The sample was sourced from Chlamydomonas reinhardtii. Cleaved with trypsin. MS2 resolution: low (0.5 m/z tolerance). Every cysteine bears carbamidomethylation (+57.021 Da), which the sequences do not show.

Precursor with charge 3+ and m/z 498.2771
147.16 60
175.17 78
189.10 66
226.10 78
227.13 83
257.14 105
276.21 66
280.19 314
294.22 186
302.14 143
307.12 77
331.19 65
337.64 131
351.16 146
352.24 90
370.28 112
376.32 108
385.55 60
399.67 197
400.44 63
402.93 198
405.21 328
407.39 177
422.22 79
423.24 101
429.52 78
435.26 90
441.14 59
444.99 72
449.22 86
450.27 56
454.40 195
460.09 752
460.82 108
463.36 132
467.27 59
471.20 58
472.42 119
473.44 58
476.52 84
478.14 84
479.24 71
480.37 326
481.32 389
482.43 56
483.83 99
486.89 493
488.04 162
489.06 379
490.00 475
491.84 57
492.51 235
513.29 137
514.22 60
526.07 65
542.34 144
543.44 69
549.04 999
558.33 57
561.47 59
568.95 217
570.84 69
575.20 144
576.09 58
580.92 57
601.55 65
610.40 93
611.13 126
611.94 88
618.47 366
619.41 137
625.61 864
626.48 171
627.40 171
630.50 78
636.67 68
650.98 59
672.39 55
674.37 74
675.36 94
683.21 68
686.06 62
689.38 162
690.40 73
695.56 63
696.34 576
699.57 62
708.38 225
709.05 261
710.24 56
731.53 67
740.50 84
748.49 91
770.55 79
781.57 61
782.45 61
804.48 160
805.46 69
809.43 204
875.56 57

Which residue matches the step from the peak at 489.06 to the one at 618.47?
The gap comes to 129.41. The residue that fits is glutamate (E), residue mass 129.04.

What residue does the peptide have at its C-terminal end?
It is lysine (K).

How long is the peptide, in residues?
Residues: 12.

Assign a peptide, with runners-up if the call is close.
{"DKINAFWEITKK": "99%"}

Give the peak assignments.
147.16,y1
376.32,y3
489.06,y4
618.47,y5
804.48,y6
402.93,y6++
476.52,y7++
568.95,y9++
625.61,y10++
460.09,y11+++
542.34,b5
875.56,b7
257.14,y2-H2O
226.10,b2-H2O
689.38,b6 or y11++
492.51,prec-H2O+++
543.44,b5 iso1
619.41,y5 iso1
805.46,y6 iso1

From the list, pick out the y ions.
y1, y3, y4, y5, y6, y7, y9, y10 and y11.

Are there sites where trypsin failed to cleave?
missed=2; after K2 and K11.

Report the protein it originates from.
Dynein regulatory complex subunit 4 (DRC4, Q7XJ96), residues 56 to 67.